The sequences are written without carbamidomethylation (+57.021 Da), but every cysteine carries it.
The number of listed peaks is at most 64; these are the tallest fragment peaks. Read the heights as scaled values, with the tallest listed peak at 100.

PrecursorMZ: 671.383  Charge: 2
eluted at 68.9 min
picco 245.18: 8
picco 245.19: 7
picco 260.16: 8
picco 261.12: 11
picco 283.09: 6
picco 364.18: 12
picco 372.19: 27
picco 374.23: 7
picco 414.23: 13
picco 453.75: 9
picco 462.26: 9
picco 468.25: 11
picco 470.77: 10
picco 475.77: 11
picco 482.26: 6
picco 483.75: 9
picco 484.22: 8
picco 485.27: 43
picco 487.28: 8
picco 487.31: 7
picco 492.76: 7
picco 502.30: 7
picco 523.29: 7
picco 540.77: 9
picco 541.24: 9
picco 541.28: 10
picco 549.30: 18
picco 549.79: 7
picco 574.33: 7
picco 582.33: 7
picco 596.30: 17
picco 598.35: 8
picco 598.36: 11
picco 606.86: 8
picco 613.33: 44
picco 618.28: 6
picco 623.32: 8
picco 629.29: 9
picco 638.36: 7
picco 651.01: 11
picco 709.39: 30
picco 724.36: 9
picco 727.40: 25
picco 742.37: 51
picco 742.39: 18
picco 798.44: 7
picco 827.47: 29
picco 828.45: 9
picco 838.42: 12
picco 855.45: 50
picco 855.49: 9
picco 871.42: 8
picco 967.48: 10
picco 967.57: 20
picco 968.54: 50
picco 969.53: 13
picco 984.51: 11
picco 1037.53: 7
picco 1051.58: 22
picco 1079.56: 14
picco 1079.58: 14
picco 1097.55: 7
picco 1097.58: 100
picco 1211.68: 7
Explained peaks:
m/z 1097.58: b10
m/z 742.37: b7
m/z 968.54: b9
m/z 855.45: b8
m/z 613.33: b6
m/z 485.27: b5
m/z 372.19: b4
m/z 549.30: b10^2
m/z 596.30: b6-NH3
m/z 1079.58: b10-H2O
m/z 838.42: b8-NH3
m/z 468.25: b5-NH3
m/z 475.77: b9-H2O^2
m/z 541.28: b10-NH3^2 isotope
m/z 540.77: b10-NH3^2
m/z 724.36: b7-H2O
m/z 245.19: y2
m/z 487.31: y4
m/z 374.23: y3
Best match: GKDAIQEIIELL - 99%
Mods: none; Chemical formula: C60H104N14O20; Bonds covered: 7 of 11; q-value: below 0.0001; Neutral mass: 1340.751 Da; Residues whose order the peaks leave open: G1-A4

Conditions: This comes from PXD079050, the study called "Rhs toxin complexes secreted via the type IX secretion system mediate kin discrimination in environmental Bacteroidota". Species sampled: Chryseobacterium nematophagum. The sample: material: culture supernatant (secreted proteins); time: overnight culture; extract: TCA precipitation. Cleaved with trypsin. Run on timsTOF HT.